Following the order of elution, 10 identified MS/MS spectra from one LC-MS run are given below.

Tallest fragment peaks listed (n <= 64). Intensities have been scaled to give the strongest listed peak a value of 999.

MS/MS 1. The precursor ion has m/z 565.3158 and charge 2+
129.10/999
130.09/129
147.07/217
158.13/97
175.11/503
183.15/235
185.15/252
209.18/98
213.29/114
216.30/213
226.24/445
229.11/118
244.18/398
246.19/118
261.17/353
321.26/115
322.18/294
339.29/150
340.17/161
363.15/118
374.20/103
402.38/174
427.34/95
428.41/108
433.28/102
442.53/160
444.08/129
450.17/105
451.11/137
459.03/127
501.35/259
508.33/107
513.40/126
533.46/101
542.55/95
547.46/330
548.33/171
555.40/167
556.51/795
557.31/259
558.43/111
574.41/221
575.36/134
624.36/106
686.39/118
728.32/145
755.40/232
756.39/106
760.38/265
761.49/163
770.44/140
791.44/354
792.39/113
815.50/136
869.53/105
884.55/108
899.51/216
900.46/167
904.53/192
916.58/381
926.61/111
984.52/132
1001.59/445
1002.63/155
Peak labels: {"147.07": "y1 +K", "261.17": "y2 +N", "575.36": "y5 +NTV", "791.44": "y7 +SE", "904.53": "y8 +I", "1001.59": "y9 +P", "501.35": "y9 2+", "226.24": "b2 +KP", "339.29": "b3 +I", "555.40": "b5 +SE", "770.44": "b7 +NT", "869.53": "b8 +V", "129.10": "y1-H2O", "244.18": "y2-NH3", "686.39": "y6-H2O", "984.52": "y9-NH3", "209.18": "b2-NH3", "321.26": "b3-H2O", "322.18": "b3-NH3", "556.51": "precursor-H2O 2+", "792.39": "y7 iso1", "1002.63": "y9 iso1"}
Top hit: KPISENTVNK
P(correct): 0.99
Runners-up: none close
Calculated monoisotopic mass: 1128.6139 Da
Observed mass: 1128.617 Da
Stretches of unproven order: S4-E5, N6-T7

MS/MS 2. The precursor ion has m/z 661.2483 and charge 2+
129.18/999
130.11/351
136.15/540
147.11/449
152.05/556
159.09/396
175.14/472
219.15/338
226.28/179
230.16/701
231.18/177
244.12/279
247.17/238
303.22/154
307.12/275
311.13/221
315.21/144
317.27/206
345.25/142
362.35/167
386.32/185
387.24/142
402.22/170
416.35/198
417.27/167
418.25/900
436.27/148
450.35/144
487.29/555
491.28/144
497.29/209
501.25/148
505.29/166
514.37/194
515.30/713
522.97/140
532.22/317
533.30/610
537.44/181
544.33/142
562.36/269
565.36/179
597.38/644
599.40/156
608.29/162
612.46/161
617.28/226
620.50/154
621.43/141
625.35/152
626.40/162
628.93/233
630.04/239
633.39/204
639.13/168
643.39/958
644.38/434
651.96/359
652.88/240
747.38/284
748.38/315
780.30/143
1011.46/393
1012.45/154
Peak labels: {"147.11": "y1 +K", "307.12": "y2 +C(cam)", "436.27": "y3 +E", "565.36": "y4 +E", "780.30": "y6 +TN", "1011.46": "y8 +AC(cam)", "311.13": "b2 +YM(ox)", "643.39": "b5 +AC(cam)T", "129.18": "y1-H2O", "625.35": "b5-H2O", "651.96": "precursor-H2O 2+", "644.38": "b5 iso1", "1012.45": "y8 iso1"}
Top hit: YM(ox)AC(cam)TNEEC(cam)K
P(correct): 0.99
Runners-up: none close
Calculated monoisotopic mass: 1320.4785 Da
Observed mass: 1320.482 Da
Stretches of unproven order: Y1-M2, A3-C4

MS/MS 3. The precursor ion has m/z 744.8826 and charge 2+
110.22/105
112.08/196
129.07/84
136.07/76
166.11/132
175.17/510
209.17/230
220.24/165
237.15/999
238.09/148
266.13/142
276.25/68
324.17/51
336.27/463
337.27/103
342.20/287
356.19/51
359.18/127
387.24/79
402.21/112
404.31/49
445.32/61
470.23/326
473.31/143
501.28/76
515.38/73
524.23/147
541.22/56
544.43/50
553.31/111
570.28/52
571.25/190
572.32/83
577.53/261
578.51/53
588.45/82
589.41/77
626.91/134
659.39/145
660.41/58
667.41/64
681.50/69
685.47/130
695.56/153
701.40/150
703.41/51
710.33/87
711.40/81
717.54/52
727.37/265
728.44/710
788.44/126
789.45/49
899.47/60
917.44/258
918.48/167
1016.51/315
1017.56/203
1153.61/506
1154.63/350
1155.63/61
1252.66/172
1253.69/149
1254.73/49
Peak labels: {"175.17": "y1 +R", "515.38": "y4 +PKD", "659.39": "y6 +GS", "788.44": "y7 +E", "917.44": "y8 +E", "1016.51": "y9 +V", "1153.61": "y10 +H", "577.53": "y10 2+", "1252.66": "y11 +V", "626.91": "y11 2+", "695.56": "y12 2+ +H", "237.15": "b2 +VH", "336.27": "b3 +V", "473.31": "b4 +H", "572.32": "b5 +V", "701.40": "b6 +E", "899.47": "y8-H2O", "209.17": "a2", "445.32": "a4", "544.43": "a5", "110.22": "imm. H", "660.41": "y6 iso1", "789.45": "y7 iso1", "918.48": "y8 iso1", "1017.56": "y9 iso1", "1154.63": "y10 iso1", "1253.69": "y11 iso1"}
Top hit: VHVHVEEGSPKDR
P(correct): 0.99
Runners-up: none close
Calculated monoisotopic mass: 1487.7481 Da
Observed mass: 1487.751 Da
Stretches of unproven order: G8-S9, P10-D12

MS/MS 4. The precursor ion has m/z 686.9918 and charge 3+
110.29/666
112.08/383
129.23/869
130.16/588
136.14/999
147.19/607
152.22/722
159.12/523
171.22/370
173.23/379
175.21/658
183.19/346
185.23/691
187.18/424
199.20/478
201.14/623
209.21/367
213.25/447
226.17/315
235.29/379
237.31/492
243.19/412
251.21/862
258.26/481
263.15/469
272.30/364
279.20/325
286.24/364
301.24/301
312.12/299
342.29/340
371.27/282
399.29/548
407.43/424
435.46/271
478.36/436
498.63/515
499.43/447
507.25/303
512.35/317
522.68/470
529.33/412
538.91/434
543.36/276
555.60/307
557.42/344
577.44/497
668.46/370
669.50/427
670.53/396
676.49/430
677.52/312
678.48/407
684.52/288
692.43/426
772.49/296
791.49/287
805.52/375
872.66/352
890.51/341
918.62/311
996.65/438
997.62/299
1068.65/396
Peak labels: {"147.19": "y1 +K", "407.43": "y3 +ME", "478.36": "y4 +A", "577.44": "y5 +V", "676.49": "y6 +V", "279.20": "b2 +DY", "890.51": "b7", "692.43": "b12 2+", "791.49": "b14 2+ +VV", "129.23": "y1-H2O", "251.21": "a2", "110.29": "imm. H", "136.14": "imm. Y"}
Top hit: DYIHVM(ox)DLADGHVVAMEK
P(correct): 0.99
Runners-up: none close
Calculated monoisotopic mass: 2057.9550 Da
Observed mass: 2057.954 Da
Stretches of unproven order: D1-Y2, I3-D7, L8-H12, M16-E17

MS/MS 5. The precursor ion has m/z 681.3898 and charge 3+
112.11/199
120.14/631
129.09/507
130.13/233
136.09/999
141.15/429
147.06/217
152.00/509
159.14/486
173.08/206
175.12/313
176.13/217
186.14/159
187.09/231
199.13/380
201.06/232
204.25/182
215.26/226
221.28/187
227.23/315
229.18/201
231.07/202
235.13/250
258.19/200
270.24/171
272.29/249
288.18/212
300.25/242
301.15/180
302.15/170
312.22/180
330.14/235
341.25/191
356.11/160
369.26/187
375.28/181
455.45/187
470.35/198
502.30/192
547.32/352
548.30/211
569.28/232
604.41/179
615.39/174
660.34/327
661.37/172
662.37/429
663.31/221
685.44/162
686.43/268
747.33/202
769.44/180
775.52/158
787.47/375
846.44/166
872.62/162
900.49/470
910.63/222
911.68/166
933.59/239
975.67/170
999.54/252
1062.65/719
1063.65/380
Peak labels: {"147.06": "y1 +K", "204.25": "y2 +G", "159.14": "y3 2+ +L", "685.44": "y7", "910.63": "y9 +PQ", "227.23": "b2 +LI", "356.11": "b3 +E", "615.39": "b10 2+", "129.09": "y1-H2O", "186.14": "y2-H2O", "187.09": "y2-NH3", "300.25": "y3-NH3", "199.13": "a2", "136.09": "imm. Y", "911.68": "y9 iso1"}
Top hit: LIEKIEDYQPQALAILGK
P(correct): 0.99
Runners-up: none close
Calculated monoisotopic mass: 2041.1459 Da
Observed mass: 2041.148 Da
Stretches of unproven order: K4-Q9, A12-I15

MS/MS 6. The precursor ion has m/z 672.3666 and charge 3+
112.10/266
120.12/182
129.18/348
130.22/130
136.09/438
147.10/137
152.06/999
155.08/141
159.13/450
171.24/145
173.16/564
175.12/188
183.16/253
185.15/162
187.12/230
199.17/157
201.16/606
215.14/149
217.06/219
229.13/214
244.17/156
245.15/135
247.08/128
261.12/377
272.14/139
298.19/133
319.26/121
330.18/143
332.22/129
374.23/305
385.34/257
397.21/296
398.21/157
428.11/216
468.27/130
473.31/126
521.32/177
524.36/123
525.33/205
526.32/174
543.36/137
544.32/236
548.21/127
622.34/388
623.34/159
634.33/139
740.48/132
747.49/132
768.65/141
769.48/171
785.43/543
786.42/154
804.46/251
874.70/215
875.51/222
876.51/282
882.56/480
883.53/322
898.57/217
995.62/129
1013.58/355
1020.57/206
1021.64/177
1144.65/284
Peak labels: {"147.10": "y1 +K", "261.12": "y2 +N", "374.23": "y3 +I", "473.31": "y4 +V", "544.32": "y5 +A", "804.46": "y7 +ME", "1020.57": "y9 +SE", "215.14": "b2 +LT", "543.36": "b5 +EKA", "272.14": "b5 2+", "769.48": "b7 +EP", "385.34": "b7 2+", "882.56": "b8 +L", "995.62": "b9 +I", "129.18": "y1-H2O", "244.17": "y2-NH3", "525.33": "b5-H2O", "187.12": "a2", "883.53": "b8 iso1"}
Top hit: LTEKAEPLISEMEAVINK
P(correct): 0.90
Runners-up: none close
Calculated monoisotopic mass: 2014.0656 Da
Observed mass: 2014.078 Da
Stretches of unproven order: L1-T2, E3-A5, E6-P7, S10-E11, M12-E13

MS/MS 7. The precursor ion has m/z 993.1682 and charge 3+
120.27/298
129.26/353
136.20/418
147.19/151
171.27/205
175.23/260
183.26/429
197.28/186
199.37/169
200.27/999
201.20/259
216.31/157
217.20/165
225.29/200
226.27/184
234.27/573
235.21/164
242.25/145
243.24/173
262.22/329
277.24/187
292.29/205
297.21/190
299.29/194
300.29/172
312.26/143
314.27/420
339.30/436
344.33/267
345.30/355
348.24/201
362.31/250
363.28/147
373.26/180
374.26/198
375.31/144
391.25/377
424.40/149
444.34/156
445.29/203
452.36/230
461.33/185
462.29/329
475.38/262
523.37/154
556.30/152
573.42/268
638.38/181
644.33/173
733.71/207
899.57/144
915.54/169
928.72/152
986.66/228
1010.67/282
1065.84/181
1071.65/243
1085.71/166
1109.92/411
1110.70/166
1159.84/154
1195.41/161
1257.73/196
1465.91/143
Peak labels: {"147.19": "y1 +K", "234.27": "y2 +S", "362.31": "y3 +Q", "475.38": "y4 +L", "638.38": "y5 +Y", "1465.91": "y13", "733.71": "y13 2+", "928.72": "y16 2+ +QFD", "1109.92": "y19 2+ +AQY", "200.27": "b2 +AQ", "314.27": "b3 +N", "461.33": "b4 +F", "915.54": "b16 2+", "1085.71": "b19 2+ +RPS", "129.26": "y1-H2O", "216.31": "y2-H2O", "217.20": "y2-NH3", "344.33": "y3-H2O", "345.30": "y3-NH3", "183.26": "b2-NH3", "297.21": "b3-NH3", "444.34": "b4-NH3", "644.33": "b6-NH3", "120.27": "imm. F", "136.20": "imm. Y"}
Top hit: AQNFEAVAQYQFDFGLRPSVAYLQSK
P(correct): 0.90
Runners-up: none close
Calculated monoisotopic mass: 2976.4770 Da
Observed mass: 2976.483 Da
Stretches of unproven order: A1-Q2, E5-V7, A8-Y10, Q11-D13, F14-L16, R17-S19, V20-A21

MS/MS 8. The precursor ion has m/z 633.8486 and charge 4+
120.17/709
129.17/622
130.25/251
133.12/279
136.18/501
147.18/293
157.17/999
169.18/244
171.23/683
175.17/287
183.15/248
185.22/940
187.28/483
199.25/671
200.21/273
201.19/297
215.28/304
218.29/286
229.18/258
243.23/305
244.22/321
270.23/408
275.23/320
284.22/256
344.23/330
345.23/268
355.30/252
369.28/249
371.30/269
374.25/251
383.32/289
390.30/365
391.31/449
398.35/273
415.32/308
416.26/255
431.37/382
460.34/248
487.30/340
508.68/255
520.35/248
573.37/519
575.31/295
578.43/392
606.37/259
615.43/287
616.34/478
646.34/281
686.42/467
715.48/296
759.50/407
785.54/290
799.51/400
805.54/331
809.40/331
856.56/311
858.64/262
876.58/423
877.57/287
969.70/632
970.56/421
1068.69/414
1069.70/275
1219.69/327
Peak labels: {"147.18": "y1 +K", "275.23": "y2 +K", "374.25": "y3 +V", "431.37": "y4 +G", "578.43": "y5 +F", "805.54": "y7 +NL", "876.58": "y8 +A", "1219.69": "y11 +DDL", "185.22": "b2 +IA", "759.50": "b7", "856.56": "b8 +P", "969.70": "b9 +L", "129.17": "y1-H2O", "858.64": "y8-H2O", "157.17": "a2", "120.17": "imm. F", "136.18": "imm. Y", "877.57": "y8 iso1", "970.56": "b9 iso1"}
Top hit: IAGYRPTPLC(cam)ALDDLANLFGVKK
P(correct): 0.99
Runners-up: none close
Calculated monoisotopic mass: 2531.3570 Da
Observed mass: 2531.365 Da
Stretches of unproven order: I1-A2, G3-T7, C10-L12, D13-L15, N17-L18

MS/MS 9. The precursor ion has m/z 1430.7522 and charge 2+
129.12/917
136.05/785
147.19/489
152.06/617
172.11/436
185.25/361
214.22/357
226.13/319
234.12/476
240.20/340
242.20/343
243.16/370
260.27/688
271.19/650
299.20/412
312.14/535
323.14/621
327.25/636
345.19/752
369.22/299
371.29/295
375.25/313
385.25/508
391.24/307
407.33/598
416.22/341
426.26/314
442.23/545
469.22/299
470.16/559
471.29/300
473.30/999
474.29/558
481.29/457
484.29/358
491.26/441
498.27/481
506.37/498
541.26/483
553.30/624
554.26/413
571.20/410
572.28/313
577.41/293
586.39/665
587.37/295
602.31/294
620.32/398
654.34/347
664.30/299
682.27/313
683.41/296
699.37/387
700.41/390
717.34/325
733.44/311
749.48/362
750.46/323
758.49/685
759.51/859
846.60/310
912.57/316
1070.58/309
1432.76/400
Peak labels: {"147.19": "y1 +K", "260.27": "y2 +I", "416.22": "y4 +GV", "473.30": "y5 +G", "586.39": "y6 +I", "749.48": "y7 +Y", "912.57": "y8 +Y", "172.11": "b2 +NG", "271.19": "b3 +V", "385.25": "b4 +N", "498.27": "b5 +L", "129.12": "y1-H2O", "242.20": "y2-H2O", "481.29": "b5-NH3", "699.37": "b7-NH3", "243.16": "a3", "136.05": "imm. Y", "587.37": "y6 iso1"}
Top hit: NGVNLFAGDKYAGLSEQALYYIGGVIK
P(correct): 0.90
Runners-up: none close
Calculated monoisotopic mass: 2859.4807 Da
Observed mass: 2859.490 Da
Stretches of unproven order: N1-G2, F6-L19, G24-V25

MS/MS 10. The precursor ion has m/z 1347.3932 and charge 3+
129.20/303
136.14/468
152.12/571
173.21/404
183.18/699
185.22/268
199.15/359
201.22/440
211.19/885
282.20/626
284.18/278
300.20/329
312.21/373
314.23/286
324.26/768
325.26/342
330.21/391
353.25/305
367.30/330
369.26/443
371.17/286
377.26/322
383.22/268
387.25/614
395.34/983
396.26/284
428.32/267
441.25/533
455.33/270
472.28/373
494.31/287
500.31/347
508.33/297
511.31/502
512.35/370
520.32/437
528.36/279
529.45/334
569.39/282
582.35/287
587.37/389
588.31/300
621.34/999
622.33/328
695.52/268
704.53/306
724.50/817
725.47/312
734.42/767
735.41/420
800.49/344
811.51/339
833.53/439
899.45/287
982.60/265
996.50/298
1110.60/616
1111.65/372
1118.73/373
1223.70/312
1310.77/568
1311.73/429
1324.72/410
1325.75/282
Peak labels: {"520.32": "y4", "621.34": "y5 +T", "734.42": "y6 +I", "833.53": "y7 +V", "996.50": "y8 +Y", "1110.60": "y9 +N", "1223.70": "y10 +I", "1324.72": "y11 +T", "201.22": "b2 +SL", "330.21": "b3 +E", "387.25": "b4 +G", "500.31": "b5 +L", "587.37": "b6 +S", "899.45": "b9 +PTN", "1310.77": "b13", "704.53": "b14 2+ +P", "129.20": "y1-H2O", "183.18": "b2-H2O", "312.21": "b3-H2O", "369.26": "b4-H2O", "569.39": "b6-H2O", "695.52": "b14-H2O 2+", "173.21": "a2", "136.14": "imm. Y", "622.33": "y5 iso1", "735.41": "y6 iso1", "1111.65": "y9 iso1", "1311.73": "b13 iso1", "1325.75": "y11 iso1"}
Top hit: SLEGLSPTNKPSVPILAIPTTAGTAAEVTINYVITDEEK
P(correct): 0.90
Runners-up: none close
Calculated monoisotopic mass: 4039.1253 Da
Observed mass: 4039.158 Da
Stretches of unproven order: S1-L2, P7-N9, K10-V13, I15-V28, D36-K39

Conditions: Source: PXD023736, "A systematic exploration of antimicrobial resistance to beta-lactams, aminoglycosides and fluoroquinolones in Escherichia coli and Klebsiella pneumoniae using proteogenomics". The origin of the sample is Escherichia coli. The digest was prepared with trypsin. The instrument in this experiment was Orbitrap Fusion Lumos; ions were fragmented by HCD. Fragment tolerance: 0.5 m/z.